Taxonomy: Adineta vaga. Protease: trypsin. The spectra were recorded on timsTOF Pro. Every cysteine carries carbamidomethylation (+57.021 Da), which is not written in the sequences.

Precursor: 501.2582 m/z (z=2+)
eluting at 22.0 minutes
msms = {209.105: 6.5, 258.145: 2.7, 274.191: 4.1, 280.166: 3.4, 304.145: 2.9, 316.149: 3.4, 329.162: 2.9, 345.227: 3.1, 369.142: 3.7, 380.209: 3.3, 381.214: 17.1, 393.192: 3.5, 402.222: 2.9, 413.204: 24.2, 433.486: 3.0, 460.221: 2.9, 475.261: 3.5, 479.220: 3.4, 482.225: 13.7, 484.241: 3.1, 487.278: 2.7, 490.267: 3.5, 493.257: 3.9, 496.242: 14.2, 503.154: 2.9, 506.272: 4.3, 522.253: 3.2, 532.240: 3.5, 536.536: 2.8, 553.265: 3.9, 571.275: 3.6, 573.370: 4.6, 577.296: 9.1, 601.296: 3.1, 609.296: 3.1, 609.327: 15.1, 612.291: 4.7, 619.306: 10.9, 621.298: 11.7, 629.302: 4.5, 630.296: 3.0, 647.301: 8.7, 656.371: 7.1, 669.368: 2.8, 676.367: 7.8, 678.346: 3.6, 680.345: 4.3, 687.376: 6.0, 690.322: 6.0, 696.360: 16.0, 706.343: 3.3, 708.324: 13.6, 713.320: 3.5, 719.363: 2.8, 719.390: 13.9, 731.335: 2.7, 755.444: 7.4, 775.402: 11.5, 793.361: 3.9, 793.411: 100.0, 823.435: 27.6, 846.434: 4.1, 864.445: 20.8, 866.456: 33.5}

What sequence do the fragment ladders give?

Precursor: m/z 501.2582; charge: 2+; neutral mass: 1000.502 Da.

The y series is read from the C-terminus and starts from water plus a proton (19.018):
y? 381.214: +362.196 = a stretch of undetermined residues
y? 496.242: +115.028 = D
y? 609.327: +113.085 = L/I
y? 696.360: +87.033 = S
y? 793.411: +97.051 = P
y? 864.445: +71.034 = A
Last y ion to MH+: 137.06 = H

The b ladder begins at 1.007 (a proton) and is read from the N-terminus:
b2 209.105: +208.098 = possibly A + H (order not shown)
b4 393.192: +184.087 = possibly P + S (order not shown)
b5 506.272: +113.080 = L/I
b6 621.298: +115.026 = D
b7 708.324: +87.026 = S
From the final b ion to the full peptide (MH+, water subtracted): 275.17 = possibly F + K (order not shown)

Together the steps give HAPSLDS{275.17}, with each open stretch written as its mass. Leu and Ile weigh the same, so both are written L.

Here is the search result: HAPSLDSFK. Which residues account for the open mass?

The gap of 275.17 is FK, calculated 275.163.
Peptide mass: 1000.498 Da (calculated).

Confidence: confident
Peak annotations: 381.21: y3; 496.24: y4; 609.33: y5; 696.36: y6; 793.41: y7; 864.45: y8; 209.11: b2; 393.19: b4; 506.27: b5; 621.30: b6; 708.32: b7; 479.22: y4-NH3; 678.35: y6-H2O; 775.40: y7-H2O; 846.43: y8-H2O; 690.32: b7-H2O; 316.15: int SLD; 413.20: int PSLD; 647.30: int PSLDSF